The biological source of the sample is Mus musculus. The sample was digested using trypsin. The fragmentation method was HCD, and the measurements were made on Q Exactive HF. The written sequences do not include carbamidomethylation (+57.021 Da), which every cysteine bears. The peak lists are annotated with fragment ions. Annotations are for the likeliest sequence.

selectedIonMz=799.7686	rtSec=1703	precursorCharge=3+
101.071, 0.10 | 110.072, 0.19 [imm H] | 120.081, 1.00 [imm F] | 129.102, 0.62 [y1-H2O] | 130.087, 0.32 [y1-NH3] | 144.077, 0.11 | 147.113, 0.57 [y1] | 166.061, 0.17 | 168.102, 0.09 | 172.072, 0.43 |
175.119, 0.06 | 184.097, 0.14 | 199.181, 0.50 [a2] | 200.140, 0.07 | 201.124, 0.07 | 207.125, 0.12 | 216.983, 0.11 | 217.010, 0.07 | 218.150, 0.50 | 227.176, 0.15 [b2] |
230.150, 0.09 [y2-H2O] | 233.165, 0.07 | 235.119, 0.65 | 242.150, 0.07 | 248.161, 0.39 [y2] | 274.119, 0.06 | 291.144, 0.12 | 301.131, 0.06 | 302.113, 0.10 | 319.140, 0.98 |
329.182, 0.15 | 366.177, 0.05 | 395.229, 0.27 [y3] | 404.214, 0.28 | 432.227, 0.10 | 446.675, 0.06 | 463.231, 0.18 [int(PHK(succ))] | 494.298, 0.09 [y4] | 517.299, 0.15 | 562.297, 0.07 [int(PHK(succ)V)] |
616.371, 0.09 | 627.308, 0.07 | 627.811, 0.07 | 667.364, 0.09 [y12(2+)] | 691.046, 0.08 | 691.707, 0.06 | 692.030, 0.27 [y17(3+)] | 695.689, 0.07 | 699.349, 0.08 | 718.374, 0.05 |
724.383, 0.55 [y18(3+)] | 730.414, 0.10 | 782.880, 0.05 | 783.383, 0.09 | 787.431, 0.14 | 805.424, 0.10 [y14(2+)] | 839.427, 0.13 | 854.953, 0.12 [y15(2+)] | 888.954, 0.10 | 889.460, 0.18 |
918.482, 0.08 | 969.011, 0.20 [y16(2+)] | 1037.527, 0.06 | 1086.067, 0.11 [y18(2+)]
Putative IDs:
* LLPHK(succ)VFEGNRPTNSIVFTK [secure, 99%]
Monoisotopic mass: 2396.2852 Da
Mass error: -0.5 ppm
Matched intensity: 48%
Cleavages seen: 10 of 19
Species: Mus musculus